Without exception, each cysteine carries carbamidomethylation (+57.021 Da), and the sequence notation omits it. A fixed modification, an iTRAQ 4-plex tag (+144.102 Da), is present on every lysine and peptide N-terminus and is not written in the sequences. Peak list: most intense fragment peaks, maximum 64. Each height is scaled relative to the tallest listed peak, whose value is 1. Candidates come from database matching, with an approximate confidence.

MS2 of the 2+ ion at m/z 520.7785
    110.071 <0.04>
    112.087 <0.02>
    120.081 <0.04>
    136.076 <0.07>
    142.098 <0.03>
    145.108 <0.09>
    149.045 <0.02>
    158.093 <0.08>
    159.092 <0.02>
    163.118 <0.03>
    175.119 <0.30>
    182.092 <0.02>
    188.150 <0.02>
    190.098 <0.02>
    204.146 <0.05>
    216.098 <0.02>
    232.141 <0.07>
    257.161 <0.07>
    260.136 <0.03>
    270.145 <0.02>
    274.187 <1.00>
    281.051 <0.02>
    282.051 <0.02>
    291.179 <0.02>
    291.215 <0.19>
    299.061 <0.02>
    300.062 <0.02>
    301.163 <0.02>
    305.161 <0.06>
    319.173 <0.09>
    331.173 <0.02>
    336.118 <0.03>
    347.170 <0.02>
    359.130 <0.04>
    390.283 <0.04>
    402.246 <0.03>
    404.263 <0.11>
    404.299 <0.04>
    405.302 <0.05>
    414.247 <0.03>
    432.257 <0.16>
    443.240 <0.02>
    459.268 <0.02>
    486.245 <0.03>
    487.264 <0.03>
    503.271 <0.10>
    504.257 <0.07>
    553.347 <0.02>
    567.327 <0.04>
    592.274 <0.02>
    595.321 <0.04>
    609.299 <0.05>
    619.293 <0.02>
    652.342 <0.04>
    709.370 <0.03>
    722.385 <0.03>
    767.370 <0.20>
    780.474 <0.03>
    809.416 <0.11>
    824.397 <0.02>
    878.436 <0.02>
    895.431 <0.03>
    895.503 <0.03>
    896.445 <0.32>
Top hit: SSLYGDVR (confidence 99%)
Modified residues: only the fixed ones | Molecular formula: C42[13C]3H73N12[15N]O15 | Mass error: +0.4 ppm | Intensity explained: 62% | Backbone bonds with an ion: 7 of 7 | Protein match: Cation channel sperm-associated auxiliary subunit zeta (Catsperz, Q9CQP8) | Location: 21-28 | Species: Mus musculus | Neutral mass: 1039.542 Da
Annotated peaks: Imm-R-NH3 112.087, Imm-Y 136.076, cleaved tag 145.108, y1-NH3+ 158.093, y1+ 175.119, a1+ 204.146, b1+ 232.141, y2-NH3+ 257.161, y2+ 274.187, a2+ 291.179, b2-H2O+ 301.163, b2+ 319.173, YGD internal 336.118, a3+ 404.263, b3-H2O+ 414.247, b3+ 432.257, a4+ 567.327, y5-NH3+ 592.274, b4+ 595.321, y5+ 609.299, b5+ 652.342, y6+ 722.385, b6+ 767.370, y7+ 809.416

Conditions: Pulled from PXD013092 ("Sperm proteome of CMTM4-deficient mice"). Organism of origin: Mus musculus. The sample: material: sperm; itraq mix: Cmtm4 knockout and wild type. enzyme=trypsin. The instrument in this experiment was Q Exactive.